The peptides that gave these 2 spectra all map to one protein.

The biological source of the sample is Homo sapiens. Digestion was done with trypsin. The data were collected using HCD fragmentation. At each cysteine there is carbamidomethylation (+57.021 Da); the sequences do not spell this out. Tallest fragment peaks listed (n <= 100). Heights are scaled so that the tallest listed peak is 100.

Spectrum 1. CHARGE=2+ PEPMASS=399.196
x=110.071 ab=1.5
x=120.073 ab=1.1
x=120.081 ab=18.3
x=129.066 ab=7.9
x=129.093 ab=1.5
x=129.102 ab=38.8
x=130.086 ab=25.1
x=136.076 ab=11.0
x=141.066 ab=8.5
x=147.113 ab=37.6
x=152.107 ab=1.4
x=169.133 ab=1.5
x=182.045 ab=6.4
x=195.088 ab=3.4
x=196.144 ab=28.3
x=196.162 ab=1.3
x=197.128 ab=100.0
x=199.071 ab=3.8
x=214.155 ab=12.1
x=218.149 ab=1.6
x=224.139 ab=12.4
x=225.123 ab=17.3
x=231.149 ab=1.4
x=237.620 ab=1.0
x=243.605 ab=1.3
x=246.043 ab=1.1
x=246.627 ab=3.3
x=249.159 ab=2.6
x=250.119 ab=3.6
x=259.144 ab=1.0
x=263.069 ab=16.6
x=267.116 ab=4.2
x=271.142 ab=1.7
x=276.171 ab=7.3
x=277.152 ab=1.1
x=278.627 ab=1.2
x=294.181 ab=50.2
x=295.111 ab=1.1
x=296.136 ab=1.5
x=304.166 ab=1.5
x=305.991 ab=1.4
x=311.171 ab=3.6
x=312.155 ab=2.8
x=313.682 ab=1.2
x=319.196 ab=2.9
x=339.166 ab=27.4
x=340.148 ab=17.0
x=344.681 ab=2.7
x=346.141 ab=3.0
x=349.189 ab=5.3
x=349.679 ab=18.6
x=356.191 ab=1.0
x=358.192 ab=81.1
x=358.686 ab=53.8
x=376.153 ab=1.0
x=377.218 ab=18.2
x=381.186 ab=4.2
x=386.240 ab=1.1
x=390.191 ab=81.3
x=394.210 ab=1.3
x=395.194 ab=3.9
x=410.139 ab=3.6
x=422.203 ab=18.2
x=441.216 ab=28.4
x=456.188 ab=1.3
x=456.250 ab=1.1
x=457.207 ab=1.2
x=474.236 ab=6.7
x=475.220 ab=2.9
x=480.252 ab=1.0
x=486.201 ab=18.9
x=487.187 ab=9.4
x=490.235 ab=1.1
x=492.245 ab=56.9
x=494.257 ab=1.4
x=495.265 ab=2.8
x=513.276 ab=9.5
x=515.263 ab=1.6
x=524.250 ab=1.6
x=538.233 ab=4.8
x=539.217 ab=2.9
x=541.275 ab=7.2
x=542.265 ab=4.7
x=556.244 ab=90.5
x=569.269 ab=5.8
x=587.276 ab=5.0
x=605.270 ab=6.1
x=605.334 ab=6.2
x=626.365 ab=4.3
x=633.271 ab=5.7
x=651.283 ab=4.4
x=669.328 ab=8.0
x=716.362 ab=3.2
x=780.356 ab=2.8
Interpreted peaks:
120.081: imm F
129.102: y1-H2O
130.086: y1-NH3
147.113: y1
214.155: a2
224.139: b2-H2O
225.123: b2-NH3
246.627: y4-CH4SO^2+
263.069: internal-DM(ox)
267.116: internal-M(ox)F-CO
276.171: y2-H2O
277.152: y2-NH3
278.627: y4^2+
294.181: y2
295.111: internal-M(ox)F
339.166: b3-H2O
340.148: b3-NH3
376.153: internal-LDM(ox)
377.218: y3-CH4SO
390.191: parent-H2O^2+
410.139: internal-DM(ox)F
441.216: y3
486.201: b4-H2O
487.187: b4-NH3
492.245: y4-CH4SO
538.233: y4-H2O
539.217: y4-NH3
556.244: y4
605.334: y5-CH4SO
633.271: b5-H2O
651.283: b5
669.328: y5
Plausible peptides:
1) QLDM(ox)FK - 99%

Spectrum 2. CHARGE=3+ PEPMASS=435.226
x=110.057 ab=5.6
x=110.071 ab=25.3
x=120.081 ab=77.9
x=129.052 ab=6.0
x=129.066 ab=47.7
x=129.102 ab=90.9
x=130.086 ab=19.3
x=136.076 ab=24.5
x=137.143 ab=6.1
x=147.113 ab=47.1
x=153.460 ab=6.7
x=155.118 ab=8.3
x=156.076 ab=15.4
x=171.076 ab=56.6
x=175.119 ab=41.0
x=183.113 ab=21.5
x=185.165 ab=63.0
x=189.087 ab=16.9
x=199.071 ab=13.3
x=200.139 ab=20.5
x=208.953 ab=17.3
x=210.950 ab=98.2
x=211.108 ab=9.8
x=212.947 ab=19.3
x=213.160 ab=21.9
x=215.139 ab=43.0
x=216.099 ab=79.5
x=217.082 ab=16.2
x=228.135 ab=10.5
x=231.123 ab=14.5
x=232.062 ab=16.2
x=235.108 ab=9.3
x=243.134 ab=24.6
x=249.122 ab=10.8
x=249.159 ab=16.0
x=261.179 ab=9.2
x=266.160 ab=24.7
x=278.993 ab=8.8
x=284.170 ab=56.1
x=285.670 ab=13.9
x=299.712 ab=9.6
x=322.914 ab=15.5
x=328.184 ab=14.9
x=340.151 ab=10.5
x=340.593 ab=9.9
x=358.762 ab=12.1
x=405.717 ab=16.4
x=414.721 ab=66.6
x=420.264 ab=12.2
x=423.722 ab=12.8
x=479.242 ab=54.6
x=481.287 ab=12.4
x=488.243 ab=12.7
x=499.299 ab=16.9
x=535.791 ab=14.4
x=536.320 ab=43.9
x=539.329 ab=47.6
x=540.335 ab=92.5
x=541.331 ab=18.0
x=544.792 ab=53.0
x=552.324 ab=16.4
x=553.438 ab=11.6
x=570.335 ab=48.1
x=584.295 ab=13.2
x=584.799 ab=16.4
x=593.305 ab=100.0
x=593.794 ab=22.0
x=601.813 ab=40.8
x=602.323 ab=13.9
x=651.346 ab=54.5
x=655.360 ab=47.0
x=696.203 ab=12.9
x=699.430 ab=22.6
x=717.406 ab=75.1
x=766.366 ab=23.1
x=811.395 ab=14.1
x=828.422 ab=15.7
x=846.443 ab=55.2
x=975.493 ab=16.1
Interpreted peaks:
110.071: imm H
120.081: imm F
129.102: y1-H2O
130.086: y1-NH3
147.113: y1
199.071: b2-NH3
200.139: internal-NL-CO
215.139: internal-LE-CO
216.099: b2
228.135: internal-NL
243.134: internal-LE
266.160: y2-H2O
284.170: y2
285.670: y5^2+
414.721: y7-H2O^2+
423.722: y7^2+
479.242: y8-H2O^2+
481.287: y4-H2O
488.243: y8^2+
499.299: y4
535.791: y9-H2O^2+
544.792: y9^2+
552.324: y5-H2O
570.335: y5
593.305: y10-NH3^2+
601.813: y10^2+
717.406: y6
828.422: y7-H2O
846.443: y7
975.493: y8
Plausible peptides:
1) TNLEEFASKHK - 99%

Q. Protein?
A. Vacuolar-sorting protein SNF8 (SNF8, Q96H20).

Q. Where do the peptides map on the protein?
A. QLDMFK (39-44), TNLEEFASKHK (45-55).

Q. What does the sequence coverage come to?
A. They account for 17 of the protein's 258 residues (7%).